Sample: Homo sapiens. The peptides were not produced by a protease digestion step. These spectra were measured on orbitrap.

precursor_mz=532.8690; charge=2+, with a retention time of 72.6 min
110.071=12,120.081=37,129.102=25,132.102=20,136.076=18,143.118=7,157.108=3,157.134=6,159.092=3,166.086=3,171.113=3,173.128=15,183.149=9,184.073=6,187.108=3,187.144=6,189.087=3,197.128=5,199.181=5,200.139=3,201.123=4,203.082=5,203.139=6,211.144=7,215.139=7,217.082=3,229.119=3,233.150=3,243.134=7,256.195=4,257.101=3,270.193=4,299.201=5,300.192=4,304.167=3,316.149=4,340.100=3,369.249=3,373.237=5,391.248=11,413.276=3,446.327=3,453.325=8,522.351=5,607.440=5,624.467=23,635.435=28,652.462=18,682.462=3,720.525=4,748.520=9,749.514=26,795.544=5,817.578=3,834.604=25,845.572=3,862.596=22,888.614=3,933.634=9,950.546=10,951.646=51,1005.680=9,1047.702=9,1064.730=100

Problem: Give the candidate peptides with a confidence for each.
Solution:
1. RLLLRLPAL (fairly confident)

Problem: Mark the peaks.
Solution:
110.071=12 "?",120.081=37 "?",129.102=25 "?",132.102=20 "y1+",136.076=18 "?",143.118=7 "?",157.108=3 "?",157.134=6 "?",159.092=3 "?",166.086=3 "?",171.113=3 "?",173.128=15 "?",183.149=9 "?",184.073=6 "?",187.108=3 "?",187.144=6 "?",189.087=3 "?",197.128=5 "?",199.181=5 "?",200.139=3 "?",201.123=4 "?",203.082=5 "?",203.139=6 "y2+",211.144=7 "?",215.139=7 "?",217.082=3 "?",229.119=3 "?",233.150=3 "?",243.134=7 "?",256.195=4 "?",257.101=3 "?",270.193=4 "b2+",299.201=5 "?",300.192=4 "y3+",304.167=3 "?",316.149=4 "?",340.100=3 "?",369.249=3 "?",373.237=5 "?",391.248=11 "?",413.276=3 "y4+",446.327=3 "?",453.325=8 "?",522.351=5 "?",607.440=5 "?",624.467=23 "a5+",635.435=28 "b5-NH3+",652.462=18 "b5+",682.462=3 "y6+",720.525=4 "?",748.520=9 "b6-NH3+",749.514=26 "?",795.544=5 "y7+",817.578=3 "?",834.604=25 "a7+",845.572=3 "b7-NH3+",862.596=22 "b7+",888.614=3 "?",933.634=9 "b8+",950.546=10 "?",951.646=51 "?",1005.680=9 "?",1047.702=9 "?",1064.730=100 "p+"

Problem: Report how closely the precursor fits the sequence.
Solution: Calc. m/z 532.8688, error +0.4 ppm.